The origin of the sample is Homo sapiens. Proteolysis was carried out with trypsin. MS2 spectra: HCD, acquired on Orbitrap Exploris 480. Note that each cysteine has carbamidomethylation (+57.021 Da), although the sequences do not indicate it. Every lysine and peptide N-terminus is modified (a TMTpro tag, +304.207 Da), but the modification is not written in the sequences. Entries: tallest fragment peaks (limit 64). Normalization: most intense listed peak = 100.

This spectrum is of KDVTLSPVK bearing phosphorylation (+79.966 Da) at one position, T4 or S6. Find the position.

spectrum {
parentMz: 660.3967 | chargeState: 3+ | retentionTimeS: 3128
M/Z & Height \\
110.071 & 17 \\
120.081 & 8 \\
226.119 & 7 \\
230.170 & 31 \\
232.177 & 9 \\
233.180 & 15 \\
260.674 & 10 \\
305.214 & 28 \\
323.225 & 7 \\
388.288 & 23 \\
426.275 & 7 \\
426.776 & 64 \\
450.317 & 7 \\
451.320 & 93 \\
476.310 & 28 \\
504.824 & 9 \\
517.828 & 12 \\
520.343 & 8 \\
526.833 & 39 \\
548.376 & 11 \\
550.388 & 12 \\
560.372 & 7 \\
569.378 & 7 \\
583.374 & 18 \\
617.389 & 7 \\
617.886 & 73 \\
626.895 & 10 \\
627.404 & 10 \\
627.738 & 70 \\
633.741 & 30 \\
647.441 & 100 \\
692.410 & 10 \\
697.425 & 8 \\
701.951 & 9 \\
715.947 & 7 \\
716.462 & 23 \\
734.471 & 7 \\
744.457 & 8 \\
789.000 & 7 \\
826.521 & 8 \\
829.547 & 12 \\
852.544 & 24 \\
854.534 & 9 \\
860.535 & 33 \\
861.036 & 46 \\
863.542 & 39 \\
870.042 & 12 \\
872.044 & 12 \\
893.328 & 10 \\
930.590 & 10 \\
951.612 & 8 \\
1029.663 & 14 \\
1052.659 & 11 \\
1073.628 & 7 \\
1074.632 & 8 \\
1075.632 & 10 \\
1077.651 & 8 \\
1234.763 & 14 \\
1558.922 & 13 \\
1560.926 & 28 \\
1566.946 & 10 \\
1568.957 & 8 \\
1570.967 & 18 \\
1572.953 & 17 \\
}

The answer is S6, corresponding to KDVTLS(ph)PVK. Ion evidence (b4^2 at 526.833, b5^2 at 583.374 and b4 at 1052.659) fits S6, not T4.

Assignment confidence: very strong, 99%
Peaks accounted for: {"intact tag": 305.214, "b2^2": 426.776, "y1": 451.320, "b3^2": 476.310, "b4-H2O^2": 517.828, "b4^2": 526.833, "y2": 550.388, "b5^2": 583.374, "b6-H3PO4^2": 617.886, "p-H3PO4^3": 627.738, "y3": 647.441, "b8-H3PO4^2": 715.947, "y4-H3PO4": 716.462, "y5-H3PO4": 829.547, "b2": 852.544, "y6-H3PO4": 930.590, "b3": 951.612, "y7-H3PO4": 1029.663, "b4": 1052.659, "b6-H3PO4": 1234.763}